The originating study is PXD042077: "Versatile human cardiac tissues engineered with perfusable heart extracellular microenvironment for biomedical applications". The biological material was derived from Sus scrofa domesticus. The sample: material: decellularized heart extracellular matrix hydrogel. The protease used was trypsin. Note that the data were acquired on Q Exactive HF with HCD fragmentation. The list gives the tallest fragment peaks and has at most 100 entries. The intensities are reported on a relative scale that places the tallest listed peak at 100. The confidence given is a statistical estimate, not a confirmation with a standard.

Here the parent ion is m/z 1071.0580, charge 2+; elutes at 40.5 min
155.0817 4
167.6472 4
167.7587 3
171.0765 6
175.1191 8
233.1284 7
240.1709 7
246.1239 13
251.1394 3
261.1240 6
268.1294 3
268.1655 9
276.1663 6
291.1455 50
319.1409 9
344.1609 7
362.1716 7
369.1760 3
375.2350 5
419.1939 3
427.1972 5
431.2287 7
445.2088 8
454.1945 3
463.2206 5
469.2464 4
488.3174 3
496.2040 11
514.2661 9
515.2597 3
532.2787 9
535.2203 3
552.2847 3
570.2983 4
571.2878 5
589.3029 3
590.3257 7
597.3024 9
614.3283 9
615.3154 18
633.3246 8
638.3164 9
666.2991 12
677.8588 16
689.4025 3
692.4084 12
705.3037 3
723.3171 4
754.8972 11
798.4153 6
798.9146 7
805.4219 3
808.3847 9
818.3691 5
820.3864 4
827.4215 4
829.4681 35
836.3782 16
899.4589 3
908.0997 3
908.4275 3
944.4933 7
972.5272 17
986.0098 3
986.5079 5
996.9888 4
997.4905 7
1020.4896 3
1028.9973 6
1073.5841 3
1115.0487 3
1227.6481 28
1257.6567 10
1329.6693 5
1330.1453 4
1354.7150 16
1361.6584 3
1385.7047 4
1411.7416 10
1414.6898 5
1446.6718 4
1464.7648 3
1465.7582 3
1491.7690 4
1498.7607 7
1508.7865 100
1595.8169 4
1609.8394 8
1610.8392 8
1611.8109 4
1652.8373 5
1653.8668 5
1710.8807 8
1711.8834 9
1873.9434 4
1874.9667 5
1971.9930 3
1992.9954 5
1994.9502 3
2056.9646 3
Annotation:
175.1191: y1 +R
276.1663: y2 +T
375.2350: y3 +V
590.3257: y5 +TN
972.5272: y8 +PWV
1073.5841: y9 +T
1257.6567: y11 +PS
1354.7150: y12 +P
677.8588: y12^2+
1411.7416: y13 +G
1508.7865: y14 +P
754.8972: y14^2+
1609.8394: y15 +T
805.4219: y15^2+
1710.8807: y16 +T
1873.9434: y17 +Y
986.0098: y18^2+ +P
268.1655: b2 +[+57.0215]-LP
431.2287: b3 +Y
532.2787: b4 +T
633.3246: b5 +T
1652.8373: b15
1491.7690: y14-NH3
514.2661: b4-H2O
615.3154: b5-H2O
240.1709: a2
344.1609: int(PYT-H2O)
362.1716: int(PYT)
463.2206: int(PYTT)
986.5079: y18^2+ isotope
1610.8392: y15 isotope
1711.8834: y16 isotope
Candidates, best first: {"[+57.0215]-LPYTTPGPPSTPWVTNVTR": "85%"}
PTMs: carbamidomethylation on the N-terminus; Calculated mass: 2140.0953 Da; Share of listed intensity explained: 44%; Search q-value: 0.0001; Measured neutral mass: 2140.101 Da; Stretches of unproven order: P9-S10, P12-V14